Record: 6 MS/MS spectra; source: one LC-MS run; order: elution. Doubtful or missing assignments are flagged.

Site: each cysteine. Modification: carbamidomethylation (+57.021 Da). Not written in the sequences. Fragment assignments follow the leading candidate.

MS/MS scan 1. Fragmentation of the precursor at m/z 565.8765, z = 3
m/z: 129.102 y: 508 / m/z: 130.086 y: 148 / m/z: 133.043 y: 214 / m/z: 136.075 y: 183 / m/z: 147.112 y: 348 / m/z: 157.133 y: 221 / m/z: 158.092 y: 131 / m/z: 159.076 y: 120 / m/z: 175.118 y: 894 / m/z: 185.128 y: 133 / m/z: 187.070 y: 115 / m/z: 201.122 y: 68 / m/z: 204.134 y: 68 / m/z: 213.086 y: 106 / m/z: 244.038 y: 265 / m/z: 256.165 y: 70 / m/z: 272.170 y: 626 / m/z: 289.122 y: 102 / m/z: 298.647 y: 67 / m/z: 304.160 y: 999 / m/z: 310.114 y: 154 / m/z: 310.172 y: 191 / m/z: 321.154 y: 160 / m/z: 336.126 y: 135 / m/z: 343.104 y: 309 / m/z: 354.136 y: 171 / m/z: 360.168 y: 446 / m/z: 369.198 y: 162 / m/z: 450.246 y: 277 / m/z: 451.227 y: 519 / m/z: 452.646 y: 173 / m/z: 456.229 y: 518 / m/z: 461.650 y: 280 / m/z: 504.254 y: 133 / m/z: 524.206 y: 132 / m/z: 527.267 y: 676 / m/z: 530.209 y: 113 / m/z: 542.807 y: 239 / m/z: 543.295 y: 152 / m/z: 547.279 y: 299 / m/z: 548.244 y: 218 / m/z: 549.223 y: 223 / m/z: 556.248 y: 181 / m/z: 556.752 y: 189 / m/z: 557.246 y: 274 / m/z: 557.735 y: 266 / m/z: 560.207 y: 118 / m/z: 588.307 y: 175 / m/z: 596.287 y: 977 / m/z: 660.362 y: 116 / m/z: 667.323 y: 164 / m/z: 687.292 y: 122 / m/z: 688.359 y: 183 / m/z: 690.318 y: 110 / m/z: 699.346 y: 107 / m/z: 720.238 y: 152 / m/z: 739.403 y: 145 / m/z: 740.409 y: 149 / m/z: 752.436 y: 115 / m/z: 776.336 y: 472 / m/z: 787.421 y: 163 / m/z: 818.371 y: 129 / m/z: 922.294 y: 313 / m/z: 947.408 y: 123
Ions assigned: none
Best candidate: not identified

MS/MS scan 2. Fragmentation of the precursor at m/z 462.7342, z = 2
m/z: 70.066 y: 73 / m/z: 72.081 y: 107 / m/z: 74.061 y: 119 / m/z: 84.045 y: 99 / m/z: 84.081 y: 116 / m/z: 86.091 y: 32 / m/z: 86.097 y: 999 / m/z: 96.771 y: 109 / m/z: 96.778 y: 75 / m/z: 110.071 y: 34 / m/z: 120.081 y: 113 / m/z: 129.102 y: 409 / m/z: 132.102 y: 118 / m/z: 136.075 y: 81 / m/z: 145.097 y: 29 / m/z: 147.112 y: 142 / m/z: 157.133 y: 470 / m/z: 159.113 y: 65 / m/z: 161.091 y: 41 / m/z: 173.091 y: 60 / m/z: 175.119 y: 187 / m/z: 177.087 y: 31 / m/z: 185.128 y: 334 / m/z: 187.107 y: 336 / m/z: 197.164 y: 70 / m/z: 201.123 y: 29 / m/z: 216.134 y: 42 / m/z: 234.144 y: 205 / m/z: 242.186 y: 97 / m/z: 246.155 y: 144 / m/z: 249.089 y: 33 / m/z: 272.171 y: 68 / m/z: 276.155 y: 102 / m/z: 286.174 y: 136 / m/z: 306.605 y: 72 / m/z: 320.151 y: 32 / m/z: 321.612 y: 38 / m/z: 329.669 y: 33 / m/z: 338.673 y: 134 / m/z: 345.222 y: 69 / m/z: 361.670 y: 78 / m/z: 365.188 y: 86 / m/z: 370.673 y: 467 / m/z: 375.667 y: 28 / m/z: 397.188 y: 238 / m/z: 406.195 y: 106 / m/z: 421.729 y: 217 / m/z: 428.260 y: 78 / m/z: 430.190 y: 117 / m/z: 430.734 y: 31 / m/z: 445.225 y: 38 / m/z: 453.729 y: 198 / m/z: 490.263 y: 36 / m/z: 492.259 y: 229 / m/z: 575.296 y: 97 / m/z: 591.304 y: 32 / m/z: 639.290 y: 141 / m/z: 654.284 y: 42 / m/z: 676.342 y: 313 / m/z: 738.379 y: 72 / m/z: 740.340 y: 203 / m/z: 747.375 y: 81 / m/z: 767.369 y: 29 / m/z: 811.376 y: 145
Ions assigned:
| m/z | ion |
|---|---|
| 86.097 | imm L/I |
| 157.133 | a_2 |
| 370.673 | y_6^2+ |
| 185.128 | b_2 |
| 676.342 | y_6-CH4SO |
| 397.188 | y_7-H2O^2+ |
| 492.259 | y_4 |
| 740.340 | y_6 |
| 453.729 | prec-H2O^2+ |
| 175.119 | y_1 |
| 811.376 | y_7 |
| 246.155 | y_2 |
| 639.290 | y_5 |
| 286.174 | b_3 |
| 338.673 | y_6-CH4SO^2+ |
| 74.061 | imm T |
| 72.081 | imm V |
| 406.195 | y_7^2+ |
| 575.296 | y_5-CH4SO |
| 747.375 | y_7-CH4SO |
| 361.670 | y_6-H2O^2+ |
| 428.260 | y_4-CH4SO |
| 345.222 | y_3 |
| 173.091 | AT internal |
| 249.089 | TM(ox) internal |
| 320.151 | y_5^2+ |
| 430.734 | prec-CH4SO^2+ |
| 145.097 | AT-CO internal |
Best candidate: LATM(ox)M(ox)VAR - highly likely

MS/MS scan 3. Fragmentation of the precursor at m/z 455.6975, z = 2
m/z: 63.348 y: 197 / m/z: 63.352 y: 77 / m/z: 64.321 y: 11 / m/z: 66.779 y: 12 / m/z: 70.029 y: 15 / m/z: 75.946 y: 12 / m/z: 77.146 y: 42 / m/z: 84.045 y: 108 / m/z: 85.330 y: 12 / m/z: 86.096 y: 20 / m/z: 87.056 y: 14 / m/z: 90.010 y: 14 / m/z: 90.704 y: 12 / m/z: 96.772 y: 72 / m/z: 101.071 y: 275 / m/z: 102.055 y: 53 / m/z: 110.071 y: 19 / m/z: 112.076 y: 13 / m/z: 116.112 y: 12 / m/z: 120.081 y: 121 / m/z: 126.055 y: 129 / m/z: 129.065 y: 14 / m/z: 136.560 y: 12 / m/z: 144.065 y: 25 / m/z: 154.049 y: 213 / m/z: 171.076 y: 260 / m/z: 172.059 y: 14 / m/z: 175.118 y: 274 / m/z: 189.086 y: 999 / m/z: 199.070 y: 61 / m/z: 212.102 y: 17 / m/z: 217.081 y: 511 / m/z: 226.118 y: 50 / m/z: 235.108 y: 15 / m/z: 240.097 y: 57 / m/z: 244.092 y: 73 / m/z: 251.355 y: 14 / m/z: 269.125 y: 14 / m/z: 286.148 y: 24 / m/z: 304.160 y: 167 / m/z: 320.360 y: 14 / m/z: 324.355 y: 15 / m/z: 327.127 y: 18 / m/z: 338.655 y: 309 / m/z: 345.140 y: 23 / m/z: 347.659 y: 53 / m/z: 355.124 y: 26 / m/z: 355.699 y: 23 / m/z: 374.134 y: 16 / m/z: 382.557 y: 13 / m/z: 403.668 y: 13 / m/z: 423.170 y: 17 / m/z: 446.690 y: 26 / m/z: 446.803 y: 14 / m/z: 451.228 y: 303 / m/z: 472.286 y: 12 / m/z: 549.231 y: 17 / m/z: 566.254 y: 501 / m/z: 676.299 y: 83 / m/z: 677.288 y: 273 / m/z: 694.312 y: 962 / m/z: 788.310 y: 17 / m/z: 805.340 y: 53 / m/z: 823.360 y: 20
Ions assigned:
| m/z | ion |
|---|---|
| 189.086 | a_2 |
| 694.312 | y_5 |
| 217.081 | b_2 |
| 566.254 | y_4 |
| 338.655 | y_5-H2O^2+ |
| 451.228 | y_3 |
| 101.071 | imm Q |
| 175.118 | y_1 |
| 677.288 | y_5-NH3 |
| 304.160 | y_2 |
| 120.081 | imm F |
| 84.045 | imm E-H2O |
| 676.299 | y_5-H2O |
| 244.092 | QD internal |
| 199.070 | b_2-H2O |
| 805.340 | y_6-H2O |
| 347.659 | y_5^2+ |
| 102.055 | imm E |
| 446.690 | prec-H2O^2+ |
| 286.148 | y_2-H2O |
| 345.140 | b_3 |
| 823.360 | y_6 |
| 327.127 | b_3-H2O |
| 549.231 | y_4-NH3 |
| 403.668 | y_6-NH3^2+ |
Best candidate: SEQDFER - almost certain

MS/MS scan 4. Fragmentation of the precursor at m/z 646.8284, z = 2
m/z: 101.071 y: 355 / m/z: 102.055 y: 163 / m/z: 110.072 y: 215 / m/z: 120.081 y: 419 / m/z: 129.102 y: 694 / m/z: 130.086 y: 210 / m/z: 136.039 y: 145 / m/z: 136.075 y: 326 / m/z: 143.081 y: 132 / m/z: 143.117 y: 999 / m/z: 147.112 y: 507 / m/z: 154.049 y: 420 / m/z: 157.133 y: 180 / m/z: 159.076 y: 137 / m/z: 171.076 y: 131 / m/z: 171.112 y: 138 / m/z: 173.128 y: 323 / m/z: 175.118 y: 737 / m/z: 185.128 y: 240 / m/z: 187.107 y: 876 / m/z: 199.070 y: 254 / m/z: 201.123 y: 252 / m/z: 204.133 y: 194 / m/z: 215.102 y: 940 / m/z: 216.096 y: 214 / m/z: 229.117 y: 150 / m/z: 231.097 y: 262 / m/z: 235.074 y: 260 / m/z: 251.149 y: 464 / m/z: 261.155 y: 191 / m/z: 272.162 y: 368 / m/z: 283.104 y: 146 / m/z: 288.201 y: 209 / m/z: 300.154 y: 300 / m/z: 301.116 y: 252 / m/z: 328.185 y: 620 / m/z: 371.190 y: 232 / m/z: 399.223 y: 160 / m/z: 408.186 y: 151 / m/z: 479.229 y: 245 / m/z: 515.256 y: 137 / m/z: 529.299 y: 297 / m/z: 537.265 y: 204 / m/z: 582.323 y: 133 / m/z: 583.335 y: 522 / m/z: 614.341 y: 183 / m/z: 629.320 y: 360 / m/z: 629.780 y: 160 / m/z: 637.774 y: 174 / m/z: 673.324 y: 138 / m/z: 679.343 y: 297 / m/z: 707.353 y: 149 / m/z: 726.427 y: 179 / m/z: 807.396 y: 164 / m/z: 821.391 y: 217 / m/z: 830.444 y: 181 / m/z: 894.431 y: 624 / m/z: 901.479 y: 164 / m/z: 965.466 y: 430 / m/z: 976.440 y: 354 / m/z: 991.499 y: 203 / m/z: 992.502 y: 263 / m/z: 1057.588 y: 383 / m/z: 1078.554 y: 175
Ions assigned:
| m/z | ion |
|---|---|
| 215.102 | b_2 |
| 187.107 | a_2 |
| 129.102 | y_1-H2O |
| 894.431 | y_8 |
| 328.185 | b_3 |
| 147.112 | y_1 |
| 965.466 | y_9 |
| 272.162 | LAS internal |
| 101.071 | imm Q |
| 679.343 | y_6 |
| 479.229 | y_4 |
| 130.086 | y_1-NH3 |
| 261.155 | y_2 |
| 1078.554 | y_10 |
| 807.396 | y_7 |
| 399.223 | b_4 |
| 408.186 | y_3 |
Best candidate: DVLASQSLAM(ox)NK - almost certain

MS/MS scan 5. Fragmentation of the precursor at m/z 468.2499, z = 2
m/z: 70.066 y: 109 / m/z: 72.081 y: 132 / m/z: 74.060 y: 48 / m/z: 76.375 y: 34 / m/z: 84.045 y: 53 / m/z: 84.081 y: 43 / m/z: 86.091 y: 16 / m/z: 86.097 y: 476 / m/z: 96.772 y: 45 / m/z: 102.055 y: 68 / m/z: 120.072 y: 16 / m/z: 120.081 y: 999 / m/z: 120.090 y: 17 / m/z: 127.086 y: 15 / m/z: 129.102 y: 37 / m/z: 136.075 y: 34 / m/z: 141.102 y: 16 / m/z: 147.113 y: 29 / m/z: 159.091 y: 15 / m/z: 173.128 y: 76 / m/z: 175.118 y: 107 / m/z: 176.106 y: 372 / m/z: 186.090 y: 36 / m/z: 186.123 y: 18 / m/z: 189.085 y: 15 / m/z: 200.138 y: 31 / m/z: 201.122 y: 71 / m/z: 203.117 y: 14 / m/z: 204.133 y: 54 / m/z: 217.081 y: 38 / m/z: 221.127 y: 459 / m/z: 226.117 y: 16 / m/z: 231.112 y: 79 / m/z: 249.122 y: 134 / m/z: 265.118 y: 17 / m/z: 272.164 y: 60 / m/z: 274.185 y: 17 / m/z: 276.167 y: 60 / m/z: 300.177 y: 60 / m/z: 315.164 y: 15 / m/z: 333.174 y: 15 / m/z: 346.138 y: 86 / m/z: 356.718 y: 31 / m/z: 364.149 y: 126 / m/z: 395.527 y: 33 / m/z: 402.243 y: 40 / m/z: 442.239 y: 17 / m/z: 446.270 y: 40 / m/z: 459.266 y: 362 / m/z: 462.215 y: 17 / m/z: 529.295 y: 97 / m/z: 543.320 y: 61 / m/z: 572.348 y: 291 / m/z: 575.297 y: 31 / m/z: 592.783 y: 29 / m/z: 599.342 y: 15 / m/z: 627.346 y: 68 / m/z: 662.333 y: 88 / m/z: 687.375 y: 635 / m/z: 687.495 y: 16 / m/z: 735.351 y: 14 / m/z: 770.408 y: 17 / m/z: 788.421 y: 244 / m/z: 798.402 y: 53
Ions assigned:
| m/z | ion |
|---|---|
| 120.081 | imm F |
| 687.375 | y_6 |
| 86.097 | imm L/I |
| 221.127 | a_2 |
| 459.266 | y_4 |
| 572.348 | y_5 |
| 788.421 | y_7 |
| 249.122 | b_2 |
| 72.081 | imm V |
| 364.149 | b_3 |
| 175.118 | y_1 |
| 346.138 | b_3-H2O |
| 231.112 | b_2-H2O |
| 84.045 | imm Q-NH3 |
| 74.060 | imm T |
| 402.243 | y_3 |
| 217.081 | TD internal |
| 274.185 | y_2 |
| 442.239 | y_4-NH3 |
| 770.408 | y_7-H2O |
| 189.085 | TD-CO internal |
Best candidate: FTDLGQVR - almost certain

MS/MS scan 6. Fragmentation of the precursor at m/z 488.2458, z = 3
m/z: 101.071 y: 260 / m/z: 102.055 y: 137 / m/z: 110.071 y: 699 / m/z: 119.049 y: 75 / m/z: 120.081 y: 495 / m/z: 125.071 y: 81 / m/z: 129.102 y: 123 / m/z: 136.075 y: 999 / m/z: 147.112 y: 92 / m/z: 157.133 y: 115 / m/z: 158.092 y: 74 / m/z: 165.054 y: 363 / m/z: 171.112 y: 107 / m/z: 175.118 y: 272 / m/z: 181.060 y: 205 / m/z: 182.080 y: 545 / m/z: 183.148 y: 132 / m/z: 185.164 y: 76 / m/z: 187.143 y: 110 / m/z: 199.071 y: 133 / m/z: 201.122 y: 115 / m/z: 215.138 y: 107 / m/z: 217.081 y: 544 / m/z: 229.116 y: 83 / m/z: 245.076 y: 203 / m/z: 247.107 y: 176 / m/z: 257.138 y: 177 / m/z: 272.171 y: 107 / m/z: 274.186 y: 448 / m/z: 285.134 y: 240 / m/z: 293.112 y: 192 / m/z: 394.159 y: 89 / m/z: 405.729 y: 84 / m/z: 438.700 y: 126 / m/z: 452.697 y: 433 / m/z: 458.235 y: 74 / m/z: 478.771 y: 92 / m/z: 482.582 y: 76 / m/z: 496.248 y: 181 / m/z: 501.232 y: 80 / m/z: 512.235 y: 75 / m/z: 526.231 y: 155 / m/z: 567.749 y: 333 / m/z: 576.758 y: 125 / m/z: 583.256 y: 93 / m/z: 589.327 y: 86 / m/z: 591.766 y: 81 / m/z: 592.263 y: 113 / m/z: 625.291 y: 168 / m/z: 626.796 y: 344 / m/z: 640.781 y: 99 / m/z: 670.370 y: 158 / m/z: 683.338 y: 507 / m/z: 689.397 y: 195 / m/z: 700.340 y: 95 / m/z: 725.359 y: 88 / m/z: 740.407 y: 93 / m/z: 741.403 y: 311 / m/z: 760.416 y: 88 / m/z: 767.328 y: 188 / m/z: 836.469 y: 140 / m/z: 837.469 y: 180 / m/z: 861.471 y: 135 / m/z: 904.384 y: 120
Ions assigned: none
Best candidate: no reliable match

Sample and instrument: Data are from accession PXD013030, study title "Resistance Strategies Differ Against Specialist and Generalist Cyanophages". Sample conditions: organism: Synechococcus; treatment: cyanophage infection. Proteins were digested with trypsin. Fragmentation: HCD; instrument: Q Exactive.